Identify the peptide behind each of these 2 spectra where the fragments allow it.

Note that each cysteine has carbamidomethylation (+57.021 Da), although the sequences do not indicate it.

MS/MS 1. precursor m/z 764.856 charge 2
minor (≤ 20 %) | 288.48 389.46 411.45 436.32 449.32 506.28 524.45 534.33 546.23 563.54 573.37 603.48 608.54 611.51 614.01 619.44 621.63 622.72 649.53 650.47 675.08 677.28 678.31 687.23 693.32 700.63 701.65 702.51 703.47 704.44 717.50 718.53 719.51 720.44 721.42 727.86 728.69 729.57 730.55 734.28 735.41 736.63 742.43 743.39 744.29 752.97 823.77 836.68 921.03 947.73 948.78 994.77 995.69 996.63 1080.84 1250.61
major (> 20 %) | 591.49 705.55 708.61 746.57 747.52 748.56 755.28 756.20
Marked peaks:
- 677.28: b5
- 756.20: prec-H2O^2
- 1250.61: y10
Best hit: M(+15.99)MIRELMDAQM(+15.99)K, 45%; or MMIRELM(+15.99)DAQM(+15.99)K, 15%; or M(+15.99)MIRELM(+15.99)DAQMK, 10%; or MM(+15.99)IRELMDAQM(+15.99)K, 10%
The fragments leave the site open.

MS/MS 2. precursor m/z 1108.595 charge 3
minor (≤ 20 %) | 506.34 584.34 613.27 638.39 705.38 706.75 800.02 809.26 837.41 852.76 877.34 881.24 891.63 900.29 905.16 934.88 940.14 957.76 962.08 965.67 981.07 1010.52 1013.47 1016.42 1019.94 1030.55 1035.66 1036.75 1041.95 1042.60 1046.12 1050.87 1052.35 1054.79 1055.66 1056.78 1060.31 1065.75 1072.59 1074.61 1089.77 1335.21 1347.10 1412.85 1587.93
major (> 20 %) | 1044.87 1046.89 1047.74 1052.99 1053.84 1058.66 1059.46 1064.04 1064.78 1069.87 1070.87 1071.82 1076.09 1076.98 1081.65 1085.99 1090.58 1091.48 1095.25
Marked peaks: none
Best hit: no peptide assigned

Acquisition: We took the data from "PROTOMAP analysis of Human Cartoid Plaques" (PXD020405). The sample analysed here came from Homo sapiens. Digestion: trypsin. Dissociation method: CID. Fragment m/z values are accurate only to about 0.5.